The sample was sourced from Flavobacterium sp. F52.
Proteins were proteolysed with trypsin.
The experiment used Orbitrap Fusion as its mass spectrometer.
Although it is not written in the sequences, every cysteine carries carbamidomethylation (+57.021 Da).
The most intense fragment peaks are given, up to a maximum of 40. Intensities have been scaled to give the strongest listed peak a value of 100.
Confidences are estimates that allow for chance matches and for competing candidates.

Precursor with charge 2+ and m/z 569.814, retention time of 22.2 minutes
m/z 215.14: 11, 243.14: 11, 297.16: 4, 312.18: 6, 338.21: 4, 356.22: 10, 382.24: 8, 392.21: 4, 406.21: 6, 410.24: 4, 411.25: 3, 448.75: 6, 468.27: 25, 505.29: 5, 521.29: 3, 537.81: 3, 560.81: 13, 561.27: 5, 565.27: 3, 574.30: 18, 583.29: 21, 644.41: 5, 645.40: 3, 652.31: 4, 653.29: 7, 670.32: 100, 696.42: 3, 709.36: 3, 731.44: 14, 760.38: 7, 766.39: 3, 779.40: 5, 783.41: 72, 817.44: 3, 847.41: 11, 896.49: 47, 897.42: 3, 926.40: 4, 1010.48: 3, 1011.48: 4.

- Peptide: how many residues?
  Peptide length = 10 residues.

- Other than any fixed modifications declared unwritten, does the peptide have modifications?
  The answer is no.

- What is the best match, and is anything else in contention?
  EILLSDGVHR 99%

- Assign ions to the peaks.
  a2+ = 215.14, b2+ = 243.14, y2+ = 312.18, b3-H2O+ = 338.21, b3+ = 356.22, y7++ = 392.21, y3+ = 411.25, y8++ = 448.75, y4+ = 468.27, y9++ = 505.29, precursor-H2O++ = 560.81, y5+ = 583.29, y6-H2O+ = 652.31, y6-NH3+ = 653.29, y6+ = 670.32, y7-NH3+ = 766.39, y7+ = 783.41, y8+ = 896.49
Likely also present: KYSWPAQMK [z=2] - y3+ = 406.21, b4+ = 565.27, y5+ = 574.30, y6+ = 760.38, y7+ = 847.41